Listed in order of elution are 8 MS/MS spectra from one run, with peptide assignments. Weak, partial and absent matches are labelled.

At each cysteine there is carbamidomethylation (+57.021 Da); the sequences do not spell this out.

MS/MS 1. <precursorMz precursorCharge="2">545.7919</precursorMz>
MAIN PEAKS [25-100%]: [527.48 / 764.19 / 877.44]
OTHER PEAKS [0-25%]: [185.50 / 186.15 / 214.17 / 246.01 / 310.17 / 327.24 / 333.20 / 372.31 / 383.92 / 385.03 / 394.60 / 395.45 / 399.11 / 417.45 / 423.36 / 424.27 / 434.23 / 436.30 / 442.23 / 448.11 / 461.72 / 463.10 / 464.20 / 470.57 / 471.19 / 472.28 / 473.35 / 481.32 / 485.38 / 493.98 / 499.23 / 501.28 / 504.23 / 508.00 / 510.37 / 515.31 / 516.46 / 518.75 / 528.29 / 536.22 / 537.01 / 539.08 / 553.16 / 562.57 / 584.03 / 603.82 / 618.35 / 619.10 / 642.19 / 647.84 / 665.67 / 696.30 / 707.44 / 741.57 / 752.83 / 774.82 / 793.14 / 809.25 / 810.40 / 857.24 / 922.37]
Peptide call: NVIGDASTVSK (confidence 95%)
Bond coverage: 6 of 10
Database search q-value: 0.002
Measured neutral mass: 1089.569 Da
Assignments: a2 (186.15), b2 (214.17), b3-NH3 (310.17), b3 (327.24), y3 (333.20), y4 (434.23), b5-H2O (481.32), b5 (499.23), y5-NH3 (504.23), prec-H2O++ (537.01), b6-NH3 (553.16), y7 (707.44), y8 (764.19), y9 (877.44)

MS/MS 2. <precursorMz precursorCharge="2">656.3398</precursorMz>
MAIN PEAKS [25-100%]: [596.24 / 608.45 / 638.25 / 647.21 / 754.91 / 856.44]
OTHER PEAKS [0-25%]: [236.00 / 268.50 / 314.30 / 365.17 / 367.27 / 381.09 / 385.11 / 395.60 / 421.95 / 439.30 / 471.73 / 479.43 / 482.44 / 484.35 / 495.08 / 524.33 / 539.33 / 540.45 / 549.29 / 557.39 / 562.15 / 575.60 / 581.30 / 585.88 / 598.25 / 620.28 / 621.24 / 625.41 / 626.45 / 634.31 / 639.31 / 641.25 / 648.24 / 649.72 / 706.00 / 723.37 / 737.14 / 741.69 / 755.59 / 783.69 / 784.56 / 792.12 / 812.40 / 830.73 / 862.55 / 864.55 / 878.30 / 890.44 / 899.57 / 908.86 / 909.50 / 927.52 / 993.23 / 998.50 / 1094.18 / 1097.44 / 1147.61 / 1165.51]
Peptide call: TIVAATESGYTAK (confidence 90%)
Bond coverage: 9 of 12
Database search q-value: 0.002
Measured neutral mass: 1310.665 Da
Assignments: b3 (314.30), b4-H2O (367.27), b4 (385.11), y4 (482.44), y5 (539.33), y5 M+1 (540.45), y11++ (549.29), b6 (557.39), y6 (626.45), prec-H2O++ (647.21), y7 or b8-H2O (755.59), b9-H2O (812.40), y8 (856.44), y9-H2O (909.50), y9 (927.52), y10 (998.50), y11 (1097.44), b12-H2O (1147.61), b12 (1165.51)

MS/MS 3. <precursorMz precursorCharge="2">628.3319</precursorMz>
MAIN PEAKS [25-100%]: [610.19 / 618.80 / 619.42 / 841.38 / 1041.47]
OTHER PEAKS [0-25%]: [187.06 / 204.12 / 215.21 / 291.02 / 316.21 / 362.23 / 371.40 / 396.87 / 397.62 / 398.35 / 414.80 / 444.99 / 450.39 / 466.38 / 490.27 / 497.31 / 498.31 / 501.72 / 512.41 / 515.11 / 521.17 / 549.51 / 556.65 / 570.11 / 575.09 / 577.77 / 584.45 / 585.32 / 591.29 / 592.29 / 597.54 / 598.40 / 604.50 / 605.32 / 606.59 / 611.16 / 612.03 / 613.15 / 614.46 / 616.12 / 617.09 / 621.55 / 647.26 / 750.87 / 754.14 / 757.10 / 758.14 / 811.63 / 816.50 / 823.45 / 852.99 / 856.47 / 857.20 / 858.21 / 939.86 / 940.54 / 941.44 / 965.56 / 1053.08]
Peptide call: TLTVSYTQASGK (confidence 99%)
Bond coverage: 9 of 11
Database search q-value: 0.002
Measured neutral mass: 1254.649 Da
Assignments: y2 (204.12), b2 (215.21), y3 (291.02), b3 (316.21), y4 (362.23), y5 (490.27), y10-H2O++ (512.41), y10++ (521.17), y11++ (577.77), y6 (591.29), y6 M+1 (592.29), prec-H2O++ (619.42), b6-H2O (647.26), y8-H2O (823.45), y8 (841.38), y9 (940.54), y9 M+1 (941.44), b9 (965.56), y10 (1041.47)

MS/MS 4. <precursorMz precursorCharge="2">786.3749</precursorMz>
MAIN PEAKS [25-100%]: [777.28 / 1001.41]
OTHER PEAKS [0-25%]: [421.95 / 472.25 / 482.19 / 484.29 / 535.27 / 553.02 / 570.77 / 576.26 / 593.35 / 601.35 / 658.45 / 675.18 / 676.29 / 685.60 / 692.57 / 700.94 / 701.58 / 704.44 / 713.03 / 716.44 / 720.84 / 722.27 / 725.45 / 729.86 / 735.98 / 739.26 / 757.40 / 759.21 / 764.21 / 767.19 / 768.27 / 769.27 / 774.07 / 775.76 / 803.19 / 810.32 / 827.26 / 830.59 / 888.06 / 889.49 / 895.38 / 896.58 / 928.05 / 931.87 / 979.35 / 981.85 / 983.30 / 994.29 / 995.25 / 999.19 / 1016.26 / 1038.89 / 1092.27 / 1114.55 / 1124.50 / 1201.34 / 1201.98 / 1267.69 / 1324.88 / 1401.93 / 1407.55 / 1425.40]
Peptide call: no reliable match
Measured neutral mass: 1570.735 Da

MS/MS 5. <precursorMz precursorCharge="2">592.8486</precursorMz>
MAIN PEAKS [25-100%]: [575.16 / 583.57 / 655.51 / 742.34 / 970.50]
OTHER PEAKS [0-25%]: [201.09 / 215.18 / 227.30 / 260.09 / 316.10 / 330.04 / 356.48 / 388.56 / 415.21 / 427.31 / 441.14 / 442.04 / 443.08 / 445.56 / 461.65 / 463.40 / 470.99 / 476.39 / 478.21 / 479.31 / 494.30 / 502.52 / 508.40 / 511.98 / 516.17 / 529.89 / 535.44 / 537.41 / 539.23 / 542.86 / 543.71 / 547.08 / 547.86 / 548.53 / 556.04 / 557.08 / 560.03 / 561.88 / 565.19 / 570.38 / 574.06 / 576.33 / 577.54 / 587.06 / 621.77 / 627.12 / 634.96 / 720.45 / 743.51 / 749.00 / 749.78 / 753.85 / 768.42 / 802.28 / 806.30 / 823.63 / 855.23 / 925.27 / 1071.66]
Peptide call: ITDISPLANLK (confidence 98%)
Bond coverage: 6 of 10
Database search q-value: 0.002
Measured neutral mass: 1183.683 Da
Assignments: b2 (215.18), y2 (260.09), b3 (330.04), a4 (415.21), b4 (443.08), b5-H2O (511.98), prec-H2O++ (583.57), b6 (627.12), y6 (655.51), y7 (742.34), y7 M+1 (743.51), y8 (855.23), b9 (925.27), y9 (970.50)

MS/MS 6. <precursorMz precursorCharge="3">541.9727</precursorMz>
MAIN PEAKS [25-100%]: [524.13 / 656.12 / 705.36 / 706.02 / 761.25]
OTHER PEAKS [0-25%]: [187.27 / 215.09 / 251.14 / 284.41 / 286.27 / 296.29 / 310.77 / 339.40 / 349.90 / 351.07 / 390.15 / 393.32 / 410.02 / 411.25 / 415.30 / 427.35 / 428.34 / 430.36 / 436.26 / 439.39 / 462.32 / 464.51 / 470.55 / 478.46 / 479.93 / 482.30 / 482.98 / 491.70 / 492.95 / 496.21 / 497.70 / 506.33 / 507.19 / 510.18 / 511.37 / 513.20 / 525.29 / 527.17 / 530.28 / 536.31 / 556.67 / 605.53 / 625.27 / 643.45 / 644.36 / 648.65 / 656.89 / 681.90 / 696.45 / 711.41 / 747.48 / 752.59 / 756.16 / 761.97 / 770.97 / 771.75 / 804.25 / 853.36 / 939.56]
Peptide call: LTVTLDKPIAYFDK (confidence 95%)
Bond coverage: 4 of 13
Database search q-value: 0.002
Measured neutral mass: 1622.896 Da
Assignments: b2 (215.09), b4 (415.30), y7++ (427.35), y8++ or b9++ (491.70), y10++ (605.53), b6 or y5 (643.45), y11++ (656.12), y12++ (705.36), y13++ or y6 (756.16), y7 (853.36)

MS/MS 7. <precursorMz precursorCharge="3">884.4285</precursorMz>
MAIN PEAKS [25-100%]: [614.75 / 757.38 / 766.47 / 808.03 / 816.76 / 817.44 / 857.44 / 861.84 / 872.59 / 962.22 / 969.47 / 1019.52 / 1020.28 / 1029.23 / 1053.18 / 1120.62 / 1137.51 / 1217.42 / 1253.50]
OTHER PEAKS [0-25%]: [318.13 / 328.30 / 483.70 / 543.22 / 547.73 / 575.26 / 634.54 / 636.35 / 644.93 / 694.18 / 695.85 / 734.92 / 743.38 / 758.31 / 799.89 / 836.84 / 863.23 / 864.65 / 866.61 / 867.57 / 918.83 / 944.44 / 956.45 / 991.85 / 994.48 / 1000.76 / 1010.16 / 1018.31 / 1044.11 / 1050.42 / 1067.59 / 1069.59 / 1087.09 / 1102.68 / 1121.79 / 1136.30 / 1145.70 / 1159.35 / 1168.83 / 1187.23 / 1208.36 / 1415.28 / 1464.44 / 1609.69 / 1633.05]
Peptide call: AM[+15.9949]VYNGPYKM[+15.9949]TGWTGTNLSWTLK (confidence 98%)
Bond coverage: 8 of 22
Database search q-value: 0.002
Measured neutral mass: 2650.264 Da
Assignments: b3 (318.13), y5 (634.54), b11++ or y11-H2O++ (644.93), b13-H2O++ (757.38), b13++ (766.47), b14-H2O++ (808.03), b14++ (816.76), y17++ or b18-H2O++ (1000.76), y9 (1019.52), y18++ (1029.23), b19-H2O++ (1044.11), b19++ (1053.18), y10-H2O (1102.68), y10 (1120.62), y10 M+1 (1121.79), b20-H2O++ or b20-NH3++ (1137.51), y21++ (1217.42), b22++ (1253.50)

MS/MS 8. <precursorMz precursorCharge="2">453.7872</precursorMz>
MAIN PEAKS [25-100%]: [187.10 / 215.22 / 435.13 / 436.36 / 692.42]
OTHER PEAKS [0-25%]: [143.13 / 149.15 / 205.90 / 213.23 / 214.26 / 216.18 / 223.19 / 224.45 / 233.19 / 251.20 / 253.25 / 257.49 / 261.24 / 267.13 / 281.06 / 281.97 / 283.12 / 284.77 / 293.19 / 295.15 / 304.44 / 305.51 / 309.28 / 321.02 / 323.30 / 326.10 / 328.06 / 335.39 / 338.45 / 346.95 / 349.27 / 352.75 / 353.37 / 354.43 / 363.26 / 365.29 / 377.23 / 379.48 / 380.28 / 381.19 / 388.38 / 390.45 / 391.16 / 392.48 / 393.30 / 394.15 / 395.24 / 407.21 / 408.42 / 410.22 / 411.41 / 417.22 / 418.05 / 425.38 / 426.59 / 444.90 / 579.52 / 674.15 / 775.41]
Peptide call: TLLKFATL (confidence 40%)
Measured neutral mass: 905.560 Da
Assignments: a2 (187.10), b2 (215.22), y2 (233.19), prec-H2O++ (444.90), y5 (579.52), y6 (692.42), b7 (775.41)

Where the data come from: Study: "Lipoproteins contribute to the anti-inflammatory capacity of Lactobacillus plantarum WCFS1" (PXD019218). Sample from Lactiplantibacillus plantarum WCFS1. Culture supernatant proteins TCA-precipitated, SDS-PAGE, five gel slices per sample, in-gel trypsin digestion, C18 cleanup, nanoLC (EASY-nLC) on LTQ Orbitrap XL, label-free quantitation. The sample: strain: WCFS1; material: culture supernatant proteins; medium: chemically defined medium; extract: TCA precipitation, SDS-PAGE gel slices; genotype: lgt deletion mutant; fraction: gel slice 1. The enzyme used for digestion was trypsin. Fragmentation used: CID. Low-resolution MS/MS; allow 0.5 m/z on fragment masses.